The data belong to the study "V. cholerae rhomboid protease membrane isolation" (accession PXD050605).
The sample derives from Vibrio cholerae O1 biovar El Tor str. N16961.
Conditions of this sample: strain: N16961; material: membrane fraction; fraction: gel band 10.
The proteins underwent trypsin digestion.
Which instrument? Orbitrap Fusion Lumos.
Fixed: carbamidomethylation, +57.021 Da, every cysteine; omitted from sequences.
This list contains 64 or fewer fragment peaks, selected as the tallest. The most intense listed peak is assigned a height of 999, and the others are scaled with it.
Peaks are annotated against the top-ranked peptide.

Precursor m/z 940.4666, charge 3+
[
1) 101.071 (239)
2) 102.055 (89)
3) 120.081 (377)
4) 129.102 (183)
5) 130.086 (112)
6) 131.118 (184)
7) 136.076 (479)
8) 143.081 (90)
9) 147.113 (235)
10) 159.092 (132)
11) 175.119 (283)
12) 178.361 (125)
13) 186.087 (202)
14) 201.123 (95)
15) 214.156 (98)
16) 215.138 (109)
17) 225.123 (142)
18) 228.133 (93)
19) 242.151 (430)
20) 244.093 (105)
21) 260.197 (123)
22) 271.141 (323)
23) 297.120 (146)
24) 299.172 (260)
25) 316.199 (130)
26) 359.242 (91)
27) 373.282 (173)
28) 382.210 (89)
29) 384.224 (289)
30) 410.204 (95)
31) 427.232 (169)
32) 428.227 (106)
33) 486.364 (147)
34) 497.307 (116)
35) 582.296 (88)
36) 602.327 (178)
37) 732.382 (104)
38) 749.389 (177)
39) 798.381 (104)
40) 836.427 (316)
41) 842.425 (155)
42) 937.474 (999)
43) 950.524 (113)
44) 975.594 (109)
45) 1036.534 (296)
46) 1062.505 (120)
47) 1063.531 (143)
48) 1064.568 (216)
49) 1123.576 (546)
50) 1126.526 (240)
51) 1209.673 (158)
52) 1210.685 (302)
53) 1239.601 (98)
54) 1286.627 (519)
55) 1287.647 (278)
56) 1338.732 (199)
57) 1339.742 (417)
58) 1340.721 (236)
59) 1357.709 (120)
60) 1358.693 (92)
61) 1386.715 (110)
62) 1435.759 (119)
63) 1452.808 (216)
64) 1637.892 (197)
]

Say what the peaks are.
101.071 [imm Q] | 102.055 [imm E] | 120.081 [imm F] | 136.076 [imm Y] | 143.081 [b2] | 175.119 [y1] | 201.123 [int(LS)] | 228.133 [int(GVA)] | 244.093 [int(NE)] | 271.141 [b3] | 359.242 [y3] | 384.224 [b4] | 410.204 [y7-NH3^2] | 497.307 [b5] | 602.327 [y5] | 749.389 [y6] | 836.427 [y7] | 842.425 [b8] | 937.474 [y8] | 1036.534 [y9] | 1062.505 [b10] | 1123.576 [y10] | 1286.627 [y11]

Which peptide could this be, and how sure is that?
AAQILSEEYGVASDVYSVTSFNELAR
ID confidence: 99%
Another precursor seems to contribute: LQGQIESFDQFVILLK, 2+, precursor 939.53. Ions: 147.113 [y1] | 242.151 [b2] | 260.197 [y2] | 299.172 [b3] | 373.282 [y3] | 427.232 [b4] | 486.364 [y4] | 1338.732 [y11]